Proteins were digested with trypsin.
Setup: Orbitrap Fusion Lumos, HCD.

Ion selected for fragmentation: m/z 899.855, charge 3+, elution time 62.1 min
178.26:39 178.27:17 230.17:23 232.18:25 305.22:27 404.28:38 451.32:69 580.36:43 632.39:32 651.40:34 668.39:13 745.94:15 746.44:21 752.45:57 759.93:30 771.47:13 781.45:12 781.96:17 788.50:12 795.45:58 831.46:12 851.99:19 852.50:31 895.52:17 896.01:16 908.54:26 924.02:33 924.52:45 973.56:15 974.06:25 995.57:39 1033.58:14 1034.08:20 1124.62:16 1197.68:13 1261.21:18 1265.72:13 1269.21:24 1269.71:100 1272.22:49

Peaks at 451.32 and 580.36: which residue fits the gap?
A gap of 129.04 fits glutamate (E), residue mass 129.04.

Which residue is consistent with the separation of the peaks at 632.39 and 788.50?
The spacing comes out at 156.11. That corresponds to arginine (R), residue mass 156.10.

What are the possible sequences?
[+304.2071]-VLDRPGPPEGPVAISGVTAEK[+304.2071], probability 0.99

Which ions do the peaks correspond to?
451.32	y1
580.36	y2
651.40	y3
752.45	y4
908.54	y6
995.57	y7
1033.58	y18^2+
404.28	b1
632.39	b3
788.50	b4
1265.72	b9
759.93	b12^2+
795.45	b13^2+
851.99	b14^2+
924.02	b16^2+
973.56	b17^2+
771.47	b4-17
305.22	tag ion
852.50	b14^2+ 13C
924.52	b16^2+ 13C
974.06	b17^2+ 13C
1034.08	y18^2+ 13C

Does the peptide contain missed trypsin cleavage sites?
Missed cleavages: none.

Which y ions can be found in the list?
y1, y2, y3, y4, y6, y7 and y18.

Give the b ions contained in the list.
b1, b3, b4, b9, b12, b13, b14, b16 and b17.